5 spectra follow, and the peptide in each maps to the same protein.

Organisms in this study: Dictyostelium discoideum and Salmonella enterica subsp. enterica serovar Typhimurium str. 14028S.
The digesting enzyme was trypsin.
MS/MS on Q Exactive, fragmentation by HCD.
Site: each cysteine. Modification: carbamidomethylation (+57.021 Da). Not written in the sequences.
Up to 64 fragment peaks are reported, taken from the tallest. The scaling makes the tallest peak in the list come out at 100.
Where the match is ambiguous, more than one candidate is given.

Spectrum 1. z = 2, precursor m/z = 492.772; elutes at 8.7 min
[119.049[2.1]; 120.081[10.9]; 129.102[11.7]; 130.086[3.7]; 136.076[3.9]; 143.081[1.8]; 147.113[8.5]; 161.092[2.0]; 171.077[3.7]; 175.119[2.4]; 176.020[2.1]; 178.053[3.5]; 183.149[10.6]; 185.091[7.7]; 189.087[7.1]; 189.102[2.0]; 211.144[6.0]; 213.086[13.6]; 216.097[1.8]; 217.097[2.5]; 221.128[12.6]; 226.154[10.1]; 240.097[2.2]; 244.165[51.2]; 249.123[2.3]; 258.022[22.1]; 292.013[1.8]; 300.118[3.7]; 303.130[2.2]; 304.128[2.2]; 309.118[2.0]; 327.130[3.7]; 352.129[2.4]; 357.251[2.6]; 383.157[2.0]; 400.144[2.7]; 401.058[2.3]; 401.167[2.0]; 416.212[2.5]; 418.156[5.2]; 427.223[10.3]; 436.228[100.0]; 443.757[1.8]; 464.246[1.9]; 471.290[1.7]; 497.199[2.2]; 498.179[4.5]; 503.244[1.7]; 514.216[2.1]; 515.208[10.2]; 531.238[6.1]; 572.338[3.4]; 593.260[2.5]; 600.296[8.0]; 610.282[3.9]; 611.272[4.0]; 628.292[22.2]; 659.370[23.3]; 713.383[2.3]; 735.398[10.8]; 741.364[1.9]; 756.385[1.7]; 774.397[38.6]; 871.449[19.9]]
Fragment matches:
y1 +K	147.113
y2 +P	244.165
y3 +I	357.251
y4 +N	471.290
y5 +T	572.338
y6 +S	659.370
y7 +D	774.397
y8 +P	871.449
y8 2+	436.228
b2 +LP	211.144
b6	628.292
y1-H2O	129.102
y1-NH3	130.086
y2-H2O	226.154
y7-H2O	756.385
y8-H2O 2+	427.223
b6-H2O	610.282
a2	183.149
a6	600.296
int ST-CO	161.092
int ST-H2O	171.077
int PD-CO	185.091
int ST	189.087
int PD	213.086
int TN	216.097
int PDS	300.118
int STN	303.130
int PDST	401.167
int STNI	416.212
int DSTN	418.156
int PDSTN	515.208
Best match: LPDSTNIPK
Est. probability: 0.99
Could also be: none

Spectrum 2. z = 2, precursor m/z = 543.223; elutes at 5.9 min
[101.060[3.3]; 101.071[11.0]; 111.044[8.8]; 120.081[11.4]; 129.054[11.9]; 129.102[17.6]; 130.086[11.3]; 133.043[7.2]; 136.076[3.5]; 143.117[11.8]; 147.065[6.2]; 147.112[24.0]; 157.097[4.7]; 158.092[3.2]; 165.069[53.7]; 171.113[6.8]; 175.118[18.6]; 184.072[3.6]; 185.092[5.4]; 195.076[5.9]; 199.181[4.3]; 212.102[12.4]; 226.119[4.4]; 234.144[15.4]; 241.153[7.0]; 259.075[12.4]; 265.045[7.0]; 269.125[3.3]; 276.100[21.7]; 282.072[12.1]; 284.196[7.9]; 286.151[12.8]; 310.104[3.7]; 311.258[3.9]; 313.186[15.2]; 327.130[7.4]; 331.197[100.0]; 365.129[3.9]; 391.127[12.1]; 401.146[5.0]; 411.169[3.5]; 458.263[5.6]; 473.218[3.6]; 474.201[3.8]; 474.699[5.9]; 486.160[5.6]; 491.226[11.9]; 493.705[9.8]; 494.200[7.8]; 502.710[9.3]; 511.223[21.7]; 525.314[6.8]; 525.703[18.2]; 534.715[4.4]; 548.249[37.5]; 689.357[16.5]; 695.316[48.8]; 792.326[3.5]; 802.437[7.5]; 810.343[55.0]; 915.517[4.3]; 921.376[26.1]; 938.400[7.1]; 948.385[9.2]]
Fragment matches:
y1 +K	147.112
y2 +S	234.144
y3 +P	331.197
y4 +C	491.226
y5 +G	548.249
y6 +F	695.316
y7 +D	810.343
y8 +Q	938.400
b2 +M(+15.99)Q	276.100
b3 +D	391.127
y1-H2O	129.102
y1-NH3	130.086
y3-H2O	313.186
y4-H2O	473.218
y4-NH3	474.201
y7-H2O	792.326
y8-NH3	921.376
b2-CH4SO	212.102
b2-NH3	259.075
b3-CH4SO	327.130
precursor-CH4SO 2+	511.223
int PS-CO	157.097
int PS	185.092
int FGC	365.129
Imm-Q	101.071
Imm-F	120.081
Imm-C(cam)	133.043
Best match: M(+15.99)QDFGCPSK
Est. probability: 0.99
Could also be: none

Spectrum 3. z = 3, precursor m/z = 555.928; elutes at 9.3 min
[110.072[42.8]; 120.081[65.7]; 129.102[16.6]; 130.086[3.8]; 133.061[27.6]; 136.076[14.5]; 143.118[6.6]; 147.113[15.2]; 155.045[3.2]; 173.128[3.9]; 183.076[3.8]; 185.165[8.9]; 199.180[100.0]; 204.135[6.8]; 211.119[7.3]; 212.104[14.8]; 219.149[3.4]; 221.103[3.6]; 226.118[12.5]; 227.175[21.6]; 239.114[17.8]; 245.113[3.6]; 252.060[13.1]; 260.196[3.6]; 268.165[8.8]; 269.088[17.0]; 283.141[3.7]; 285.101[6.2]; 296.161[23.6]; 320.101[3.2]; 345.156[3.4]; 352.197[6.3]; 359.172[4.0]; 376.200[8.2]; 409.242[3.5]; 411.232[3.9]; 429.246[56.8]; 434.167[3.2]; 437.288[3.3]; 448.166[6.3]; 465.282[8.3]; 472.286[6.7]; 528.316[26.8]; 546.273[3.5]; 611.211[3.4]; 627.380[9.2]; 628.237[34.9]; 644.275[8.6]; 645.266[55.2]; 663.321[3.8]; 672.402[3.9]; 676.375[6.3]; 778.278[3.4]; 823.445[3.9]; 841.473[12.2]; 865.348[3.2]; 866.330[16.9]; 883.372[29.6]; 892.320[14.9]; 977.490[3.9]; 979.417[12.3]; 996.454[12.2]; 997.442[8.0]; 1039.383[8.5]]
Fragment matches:
y1 +K	147.113
y2 +G	204.135
y4 +PQ	429.246
y5 +V	528.316
y6 +V	627.380
b2 +M(+15.99)H	285.101
b3 +Y	448.166
b6 +QSD	778.278
b7 +N	892.320
b8 +F	1039.383
y1-H2O	129.102
y1-NH3	130.086
y4-H2O	411.232
b2-CH4SO	221.103
int PQG	283.141
Imm-H	110.072
Imm-F	120.081
Imm-Y	136.076
Best match: M(+15.99)HYQSDNFVVPQGK
Est. probability: 0.99
Could also be: none

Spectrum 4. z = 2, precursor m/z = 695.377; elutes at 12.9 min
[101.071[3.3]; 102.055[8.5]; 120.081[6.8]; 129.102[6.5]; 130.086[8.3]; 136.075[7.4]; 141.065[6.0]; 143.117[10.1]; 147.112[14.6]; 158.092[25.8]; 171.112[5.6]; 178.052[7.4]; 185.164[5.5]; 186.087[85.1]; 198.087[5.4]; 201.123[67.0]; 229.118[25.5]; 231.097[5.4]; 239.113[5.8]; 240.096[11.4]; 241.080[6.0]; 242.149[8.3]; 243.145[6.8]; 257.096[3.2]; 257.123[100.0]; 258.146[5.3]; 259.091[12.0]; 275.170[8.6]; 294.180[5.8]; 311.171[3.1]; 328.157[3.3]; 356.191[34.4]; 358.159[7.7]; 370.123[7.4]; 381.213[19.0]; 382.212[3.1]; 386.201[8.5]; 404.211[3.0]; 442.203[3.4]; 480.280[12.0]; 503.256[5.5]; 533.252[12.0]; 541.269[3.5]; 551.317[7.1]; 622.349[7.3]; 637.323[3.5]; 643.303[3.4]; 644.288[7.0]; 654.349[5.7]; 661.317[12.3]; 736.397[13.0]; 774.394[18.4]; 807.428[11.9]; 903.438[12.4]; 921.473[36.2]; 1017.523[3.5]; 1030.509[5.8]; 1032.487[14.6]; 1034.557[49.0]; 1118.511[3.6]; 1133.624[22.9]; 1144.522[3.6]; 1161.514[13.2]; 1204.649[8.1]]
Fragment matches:
y1 +K	147.112
y2 +F	294.180
y3 +S	381.213
y4 +V	480.280
y5 +A	551.317
y6 +A	622.349
y7 +N	736.397
y8 +A	807.428
y9 +N	921.473
y10 +I	1034.557
y11 +V	1133.624
y12 +A	1204.649
b2 +NA	186.087
b3 +A	257.123
b4 +V	356.191
b7 +INA	654.349
y1-H2O	129.102
y1-NH3	130.086
y10-NH3	1017.523
b3-H2O	239.113
b3-NH3	240.096
b7-NH3	637.323
a2	158.092
int AV-CO	143.117
int AV	171.112
int AAV	242.149
int AVS	258.146
int ANAA	328.157
Imm-F	120.081
Best match: NAAVINANAAVSFK
Est. probability: 0.99
Could also be: none
Likely co-fragmented peptide: DLEEELQEEQK (2+, m/z 695.32): b2 229.118, y2 275.170, b3 358.159, y3 404.211, y4 533.252, y5 661.317, y6 774.394, y7 903.438, y9 1161.514

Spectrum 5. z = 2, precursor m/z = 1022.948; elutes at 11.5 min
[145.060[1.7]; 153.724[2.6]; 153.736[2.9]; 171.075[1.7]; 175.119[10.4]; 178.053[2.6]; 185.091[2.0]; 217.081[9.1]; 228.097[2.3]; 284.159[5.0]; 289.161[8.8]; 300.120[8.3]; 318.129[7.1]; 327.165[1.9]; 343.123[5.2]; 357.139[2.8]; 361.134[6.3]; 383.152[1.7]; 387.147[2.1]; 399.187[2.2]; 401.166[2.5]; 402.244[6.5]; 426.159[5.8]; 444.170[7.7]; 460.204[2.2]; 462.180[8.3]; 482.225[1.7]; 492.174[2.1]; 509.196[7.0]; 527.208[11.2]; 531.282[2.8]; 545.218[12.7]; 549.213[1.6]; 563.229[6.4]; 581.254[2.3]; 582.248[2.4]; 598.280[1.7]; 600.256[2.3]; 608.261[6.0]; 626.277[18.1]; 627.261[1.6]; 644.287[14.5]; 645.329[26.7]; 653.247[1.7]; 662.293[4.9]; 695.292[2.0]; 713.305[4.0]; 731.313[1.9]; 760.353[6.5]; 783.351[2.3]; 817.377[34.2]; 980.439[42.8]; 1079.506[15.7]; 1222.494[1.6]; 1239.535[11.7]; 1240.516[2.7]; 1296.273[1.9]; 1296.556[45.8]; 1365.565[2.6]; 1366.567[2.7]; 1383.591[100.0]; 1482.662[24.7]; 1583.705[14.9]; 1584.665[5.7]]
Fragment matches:
y1 +R	175.119
y2 +N	289.161
y3 +L	402.244
y4 +E	531.282
y5 +N	645.329
y6 +D	760.353
y7 +G	817.377
y8 +Y	980.439
y9 +V	1079.506
y10 +C	1239.535
y11 +G	1296.556
y12 +S	1383.591
y13 +V	1482.662
y14 +T	1583.705
b2 +GS	145.060
b4 +TD	361.134
b5 +T	462.180
b6 +T	563.229
b7 +V	662.293
y12-H2O	1365.565
y12-NH3	1366.567
y14-H2O 2+	783.351
b3-H2O	228.097
b4-H2O	343.123
b5-H2O	444.170
b6-H2O	545.218
b7-H2O	644.287
b8-H2O	731.313
int TD	217.081
int TDT-H2O	300.120
int TDT	318.129
Best match: GSTDTTVSGCVYGDNELNR
Est. probability: 0.99
Could also be: none

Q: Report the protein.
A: EGF-like domain-containing protein (DDB_G0270488, Q55E77, Dictyostelium discoideum).